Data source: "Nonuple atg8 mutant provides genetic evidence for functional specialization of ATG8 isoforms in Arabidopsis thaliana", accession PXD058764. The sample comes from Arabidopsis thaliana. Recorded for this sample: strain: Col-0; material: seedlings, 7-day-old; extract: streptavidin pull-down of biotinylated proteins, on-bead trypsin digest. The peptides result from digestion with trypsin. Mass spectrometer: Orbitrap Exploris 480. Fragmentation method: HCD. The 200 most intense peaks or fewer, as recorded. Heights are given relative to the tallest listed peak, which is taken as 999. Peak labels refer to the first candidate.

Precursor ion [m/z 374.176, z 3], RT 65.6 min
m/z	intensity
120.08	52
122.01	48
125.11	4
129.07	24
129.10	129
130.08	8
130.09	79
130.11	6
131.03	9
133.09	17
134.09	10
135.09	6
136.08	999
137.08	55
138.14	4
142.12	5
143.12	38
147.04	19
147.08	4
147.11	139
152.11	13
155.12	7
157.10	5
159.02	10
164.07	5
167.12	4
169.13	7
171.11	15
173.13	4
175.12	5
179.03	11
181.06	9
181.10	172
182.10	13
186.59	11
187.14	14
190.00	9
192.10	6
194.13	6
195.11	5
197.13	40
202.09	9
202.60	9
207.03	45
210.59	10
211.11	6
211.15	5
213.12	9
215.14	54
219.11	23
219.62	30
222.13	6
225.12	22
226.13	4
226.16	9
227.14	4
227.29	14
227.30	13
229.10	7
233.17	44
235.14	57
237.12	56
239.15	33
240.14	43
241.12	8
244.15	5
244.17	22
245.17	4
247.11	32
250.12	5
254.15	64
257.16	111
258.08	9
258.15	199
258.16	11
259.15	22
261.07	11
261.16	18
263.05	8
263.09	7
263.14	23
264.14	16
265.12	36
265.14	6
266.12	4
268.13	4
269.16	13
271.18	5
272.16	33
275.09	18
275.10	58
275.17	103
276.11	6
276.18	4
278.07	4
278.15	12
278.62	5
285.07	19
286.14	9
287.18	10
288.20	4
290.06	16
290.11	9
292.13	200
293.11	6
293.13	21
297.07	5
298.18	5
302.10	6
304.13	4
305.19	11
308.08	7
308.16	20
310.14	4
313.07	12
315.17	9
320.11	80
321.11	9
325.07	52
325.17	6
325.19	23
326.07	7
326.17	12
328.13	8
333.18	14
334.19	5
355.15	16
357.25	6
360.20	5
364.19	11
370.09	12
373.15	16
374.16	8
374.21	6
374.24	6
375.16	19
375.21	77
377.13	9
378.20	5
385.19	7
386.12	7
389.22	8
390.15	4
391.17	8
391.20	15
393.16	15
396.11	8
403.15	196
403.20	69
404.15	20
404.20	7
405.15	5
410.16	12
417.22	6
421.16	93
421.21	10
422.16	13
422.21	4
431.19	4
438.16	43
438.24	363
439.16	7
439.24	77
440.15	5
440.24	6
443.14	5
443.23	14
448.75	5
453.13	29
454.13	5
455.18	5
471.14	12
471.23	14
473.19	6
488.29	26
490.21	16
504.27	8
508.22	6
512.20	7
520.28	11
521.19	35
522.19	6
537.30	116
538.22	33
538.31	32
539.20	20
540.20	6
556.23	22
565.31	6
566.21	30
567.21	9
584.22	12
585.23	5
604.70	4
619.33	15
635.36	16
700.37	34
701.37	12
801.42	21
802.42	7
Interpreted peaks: 147.11: y(1) | 275.17: y(2) | 438.24: y(3) | 219.62: y(3)++ | 537.30: y(4) | 269.16: y(4)++ | 700.37: y(5) | 801.42: y(6) | 207.03: b(2) | 320.11: b(3) | 421.16: b(4) | 584.22: b(5) | 129.10: y(1)-H2O | 130.09: y(1)-NH3 | 257.16: y(2)-H2O | 258.15: y(2)-NH3 | 421.21: y(3)-NH3 | 211.11: y(3)-NH3++ | 520.28: y(4)-NH3 | 448.75: y(7)-H2O++ | 302.10: b(3)-H2O | 403.15: b(4)-H2O | 566.21: b(5)-H2O | 122.01: a(1) | 179.03: a(2) | 393.16: a(4) | 556.23: a(5) | 143.12: internal GL-CO | 171.11: internal GL | 187.14: internal LT-CO | 197.13: internal LT-H2O | 215.14: internal LT | 235.14: internal YV-CO | 237.12: internal TY-CO | 247.11: internal TY-H2O | 254.15: internal GLT-H2O | 263.14: internal YV | 264.14: internal YQ-CO | 265.12: internal TY | 272.16: internal GLT | 292.13: internal YQ | 360.20: internal LTY-H2O | 364.19: internal TYV | 378.20: internal LTY | 391.20: internal VYQ | 136.08: immonium Y | 130.11: y(1)-H2O iso1 | 137.08: immonium Y iso1 | 258.16: y(2)-H2O iso1 | 259.15: y(2)-NH3 iso1 | 265.14: internal YQ-CO iso1 | 266.12: internal TY iso1 | 276.18: y(2) iso1 | 293.13: internal YQ iso1 | 321.11: b(3) iso1 | 404.15: b(4)-H2O iso1 | 422.16: b(4) iso1 | 422.21: y(3)-NH3 iso1 | 439.24: y(3) iso1 | 440.24: y(3) iso2 | 538.31: y(4) iso1 | 567.21: b(5)-H2O iso1 | 585.23: b(5) iso1 | 701.37: y(5) iso1 | 802.42: y(6) iso1
Top hit: C[Methylthio]GLTYVYQK (0.99)
Chemical formula: C50H77N11O14S2 | Calculated mass: 1119.5093 Da | Order not fixed by the main ion series: C1-G2